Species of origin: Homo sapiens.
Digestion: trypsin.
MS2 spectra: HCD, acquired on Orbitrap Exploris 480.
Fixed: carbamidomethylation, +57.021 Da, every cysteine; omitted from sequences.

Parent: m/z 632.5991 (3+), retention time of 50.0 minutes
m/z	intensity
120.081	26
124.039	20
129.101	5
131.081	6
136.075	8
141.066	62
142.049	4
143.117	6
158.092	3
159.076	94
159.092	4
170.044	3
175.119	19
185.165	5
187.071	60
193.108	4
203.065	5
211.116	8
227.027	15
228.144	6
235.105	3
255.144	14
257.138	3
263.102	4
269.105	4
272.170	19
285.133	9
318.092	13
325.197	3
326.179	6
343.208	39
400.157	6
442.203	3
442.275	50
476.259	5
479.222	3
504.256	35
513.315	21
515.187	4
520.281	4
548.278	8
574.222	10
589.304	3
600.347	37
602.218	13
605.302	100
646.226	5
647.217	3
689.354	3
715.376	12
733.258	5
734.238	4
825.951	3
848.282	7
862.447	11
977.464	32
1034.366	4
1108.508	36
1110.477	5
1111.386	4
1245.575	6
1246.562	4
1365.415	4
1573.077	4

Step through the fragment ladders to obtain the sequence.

The precursor's neutral mass is 1894.775 Da, given m/z 632.5991 and charge 3+.

y ladder (C-terminus first), start = water + proton (19.018):
y1 175.119: +156.101 = R
y2 272.170: +97.051 = P
y3 343.208: +71.038 = A
y4 442.275: +99.067 = V
y5 513.315: +71.040 = A
y6 600.347: +87.032 = S
y7 715.376: +115.029 = D
y8 862.447: +147.071 = F
y9 977.464: +115.017 = D
y10 1108.508: +131.044 = M
y11 1245.575: +137.067 = H
From the last y ion to the intact peptide (MH+): 650.21 = an unresolved gap

b ladder from the N-terminus, baseline proton = 1.007:
b? 187.071: +186.064 = maybe W, or A + D, or E + G; order not shown
b? 1034.366: +847.295 = an unresolved gap

Between the cleavages of b 187.071 and y 1245.575, by the precursor mass: 464.14 = an unresolved gap

Partial sequence: [186.064][464.14]HMDFDSAVAPR.

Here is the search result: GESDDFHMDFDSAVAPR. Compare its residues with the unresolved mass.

186.064 Da is GE, whose residues add up to 186.064.
464.14 Da is SDDF, whose residues add up to 464.154.
The whole peptide comes to 1894.779 Da, against 1894.775 measured.

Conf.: high
Ions assigned:
120.081 Imm-F
158.092 y1-NH3
159.076 a2
175.119 y1
187.071 b2
203.065 internal-SD
255.144 y2-NH3
257.138 internal-FH-CO
263.102 internal-DF
269.105 internal-HM
272.170 y2
285.133 internal-FH
318.092 internal-SDD
325.197 y3-H2O
326.179 y3-NH3
343.208 y3
442.275 y4
513.315 y5
515.187 internal-DDFH
600.347 y6
715.376 y7
862.447 y8
977.464 y9
1034.366 b9
1108.508 y10
1245.575 y11